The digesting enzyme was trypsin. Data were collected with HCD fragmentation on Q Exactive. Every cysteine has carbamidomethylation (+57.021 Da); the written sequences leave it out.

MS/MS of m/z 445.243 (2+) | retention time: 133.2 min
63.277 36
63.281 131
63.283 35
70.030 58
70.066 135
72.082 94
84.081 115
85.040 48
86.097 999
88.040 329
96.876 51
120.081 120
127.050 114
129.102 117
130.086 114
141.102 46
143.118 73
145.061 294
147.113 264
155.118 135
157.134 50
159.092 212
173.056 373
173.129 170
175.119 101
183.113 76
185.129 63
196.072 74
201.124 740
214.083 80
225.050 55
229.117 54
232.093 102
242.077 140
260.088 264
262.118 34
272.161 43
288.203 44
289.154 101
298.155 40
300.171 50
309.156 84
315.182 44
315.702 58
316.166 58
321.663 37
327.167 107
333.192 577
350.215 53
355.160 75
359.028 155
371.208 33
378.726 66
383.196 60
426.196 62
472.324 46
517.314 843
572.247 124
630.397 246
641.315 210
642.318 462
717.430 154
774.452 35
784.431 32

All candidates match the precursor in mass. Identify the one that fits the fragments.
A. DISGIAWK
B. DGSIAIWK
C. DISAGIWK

Choice B, DGSIAIWK. For the b and y ions, the match counts are 5 for A, 9 for B and 4 for C.

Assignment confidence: 0.99
Fragment annotation: 147.113 (y_1) | 333.192 (y_2) | 517.314 (y_4) | 630.397 (y_5) | 315.702 (y_5(2+)) | 717.430 (y_6) | 774.452 (y_7) | 173.056 (b_2) | 260.088 (b_3) | 129.102 (y_1-18) | 130.086 (y_1-17) | 315.182 (y_2-18) | 316.166 (y_2-17) | 350.215 (y_6-18(2+)) | 378.726 (y_7-18(2+)) | 242.077 (b_3-18) | 355.160 (b_4-18) | 426.196 (b_5-18) | 88.040 (a_1) | 145.061 (a_2) | 232.093 (a_3) | 157.134 (internal-IA-28) | 173.129 (internal-SI-28) | 183.113 (internal-SI-18) | 185.129 (internal-IA) | 201.124 (internal-SI) | 272.161 (internal-SIA) | 300.171 (internal-IW) | 371.208 (internal-AIW) | 84.081 (imm. K-17) | 86.097 (imm. L/I) | 159.092 (imm. W)